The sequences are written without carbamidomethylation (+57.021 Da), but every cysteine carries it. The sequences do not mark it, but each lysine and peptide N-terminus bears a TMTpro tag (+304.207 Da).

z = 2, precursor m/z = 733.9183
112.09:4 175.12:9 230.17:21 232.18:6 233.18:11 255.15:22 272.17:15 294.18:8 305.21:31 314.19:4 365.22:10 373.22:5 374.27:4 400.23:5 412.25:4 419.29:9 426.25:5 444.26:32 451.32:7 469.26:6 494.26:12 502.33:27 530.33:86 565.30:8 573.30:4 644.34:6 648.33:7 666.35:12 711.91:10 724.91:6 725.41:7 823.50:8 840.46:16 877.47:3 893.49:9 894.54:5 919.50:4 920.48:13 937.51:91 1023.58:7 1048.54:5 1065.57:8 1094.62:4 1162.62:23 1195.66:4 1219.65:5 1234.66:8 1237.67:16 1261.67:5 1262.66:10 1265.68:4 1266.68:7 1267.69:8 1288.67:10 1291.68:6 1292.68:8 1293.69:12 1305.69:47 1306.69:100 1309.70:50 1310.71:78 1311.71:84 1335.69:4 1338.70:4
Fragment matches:
- 175.12: y1
- 272.17: y2
- 373.22: y3
- 444.26: y4
- 573.30: y5
- 644.34: y6
- 840.46: y8
- 937.51: y9
- 469.26: y9++
- 1065.57: y10
- 530.33: b2
- 823.50: b5
- 894.54: b6
- 1023.58: b7
- 1094.62: b8
- 1195.66: b9
- 255.15: y2-NH3
- 426.25: y4-H2O
- 919.50: y9-H2O
- 920.48: y9-NH3
- 1048.54: y10-NH3
- 374.27: a1
- 502.33: a2
- 724.91: prec-H2O++
- 725.41: prec-NH3++
- 294.18: internal-PPV
- 365.22: internal-PPVA
- 494.26: internal-PPVAE
- 565.30: internal-PPVAEA
- 112.09: immonium R-NH3
- 305.21: cleaved tag
Sequences that fit:
* PQPPVAEATPR (confidence 0.99)
PTMs: only the fixed ones | Molecular formula: C59[13C]7H108N16[15N]2O19 | Calculated mass: 1465.8214 Da | Precursor mass error: +0.5 ppm | Protein: Septin-9 (SEPTIN9, Q9UHD8) | Position in protein: 227-237 | Taxon: Homo sapiens | Measured neutral mass: 1465.822 Da

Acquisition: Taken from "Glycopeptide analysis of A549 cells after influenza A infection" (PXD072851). Sample conditions: organism: Homo sapiens; influenza A virus; strain: A549; material: cells; fraction: F13. The peptides result from digestion with trypsin. The experiment used HCD for fragmentation.